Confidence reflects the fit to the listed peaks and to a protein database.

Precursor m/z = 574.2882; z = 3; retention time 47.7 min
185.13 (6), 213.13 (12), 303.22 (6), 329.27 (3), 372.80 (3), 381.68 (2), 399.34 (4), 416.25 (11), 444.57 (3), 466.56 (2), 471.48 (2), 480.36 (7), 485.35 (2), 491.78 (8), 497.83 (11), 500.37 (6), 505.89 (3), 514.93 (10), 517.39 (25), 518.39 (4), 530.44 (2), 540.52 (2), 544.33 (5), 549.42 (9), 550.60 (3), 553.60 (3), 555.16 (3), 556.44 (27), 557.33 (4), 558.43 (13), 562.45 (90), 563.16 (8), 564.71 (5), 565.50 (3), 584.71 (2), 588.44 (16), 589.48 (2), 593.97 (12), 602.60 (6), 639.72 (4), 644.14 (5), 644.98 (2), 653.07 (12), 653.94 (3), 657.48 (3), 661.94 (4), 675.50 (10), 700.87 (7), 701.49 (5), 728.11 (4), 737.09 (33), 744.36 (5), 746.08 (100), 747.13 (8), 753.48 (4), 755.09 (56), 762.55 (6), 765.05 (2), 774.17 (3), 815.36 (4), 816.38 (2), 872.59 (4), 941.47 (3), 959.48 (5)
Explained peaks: 303.22 -> y2 | 416.25 -> y3 | 517.39 -> y4 | 588.44 -> y5 | 675.50 -> y6 | 762.55 -> y7 | 661.94 -> y13 2+ | 755.09 -> y14 2+ | 213.13 -> b2 | 744.36 -> b6 | 872.59 -> b8 | 959.48 -> b9 | 657.48 -> y6-H2O | 653.07 -> y13-H2O 2+ | 746.08 -> y14-H2O 2+ | 941.47 -> b9-H2O | 514.93 -> b10-H2O 2+ | 558.43 -> b11-H2O 2+ | 593.97 -> b12-H2O 2+ | 518.39 -> y4 isotope | 589.48 -> y5 isotope
Potential peptides:
  LVWTDEAGSSSATLQR (highly likely, 95%)
PTMs: none
Calculated mass: 1719.8428 Da
Matched intensity: 50%
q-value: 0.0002

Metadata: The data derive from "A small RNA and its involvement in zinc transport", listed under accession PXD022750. Sample source (organism): Haloferax volcanii. Sample details: strain: H66; genotype: wild type; material: cells; extract: cytosolic fraction; medium: Hv-Ca medium with uracil; time: exponential phase (OD650 0.6-0.74). Digestion of the proteins employed trypsin. Setup: LTQ Orbitrap Velos, CID. MS2 resolution: low (0.5 m/z tolerance).